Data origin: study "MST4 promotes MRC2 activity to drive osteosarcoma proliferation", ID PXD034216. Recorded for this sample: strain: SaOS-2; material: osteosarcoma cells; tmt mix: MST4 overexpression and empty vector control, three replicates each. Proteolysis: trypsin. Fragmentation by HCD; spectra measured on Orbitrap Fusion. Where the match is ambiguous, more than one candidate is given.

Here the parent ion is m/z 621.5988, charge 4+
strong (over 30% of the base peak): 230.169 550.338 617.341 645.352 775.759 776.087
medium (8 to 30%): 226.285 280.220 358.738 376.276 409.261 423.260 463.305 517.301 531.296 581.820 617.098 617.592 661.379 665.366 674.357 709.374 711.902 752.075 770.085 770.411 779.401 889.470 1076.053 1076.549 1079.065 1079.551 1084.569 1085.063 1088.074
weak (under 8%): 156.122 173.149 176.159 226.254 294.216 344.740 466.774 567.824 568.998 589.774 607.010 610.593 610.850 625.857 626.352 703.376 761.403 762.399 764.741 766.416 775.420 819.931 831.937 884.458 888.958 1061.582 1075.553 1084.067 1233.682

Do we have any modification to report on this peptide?
Yes, it bears a TMT 6/10/11-plex tag on the N-terminus, a TMT 6/10/11-plex tag on K1, a TMT 6/10/11-plex tag on K9 and a TMT 6/10/11-plex tag on K14.

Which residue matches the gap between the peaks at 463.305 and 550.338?
The gap amounts to 87.033; the matching residue is serine (S) at residue mass 87.032.

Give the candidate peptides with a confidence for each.
(+229.16)-K(+229.16)EESETANK(+229.16)NDSSK(+229.16)
Estimated probability: 99%

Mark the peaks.
230.169 [intact tag] | 294.216 [b1(2+)] | 358.738 [b2(2+)] | 376.276 [y1] | 423.260 [b3(2+)] | 463.305 [y2] | 466.774 [b4(2+)] | 531.296 [b5(2+)] | 550.338 [y3] | 568.998 [b9(3+)] | 581.820 [b6(2+)] | 607.010 [b10(3+)] | 617.098 [precursor-H2O(4+)] | 617.341 [b7(2+)] | 625.857 [y7(2+)] | 645.352 [b11(3+)] | 661.379 [y8(2+)] | 665.366 [y4] | 674.357 [b8(2+)] | 703.376 [b13(3+)] | 711.902 [y9(2+)] | 761.403 [y5-H2O] | 779.401 [y5] | 819.931 [y11(2+)] | 884.458 [y12(2+)] | 1061.582 [b5] | 1233.682 [b7]

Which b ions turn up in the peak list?
b1, b2, b3, b4, b5, b6, b7, b8, b9, b10, b11 and b13.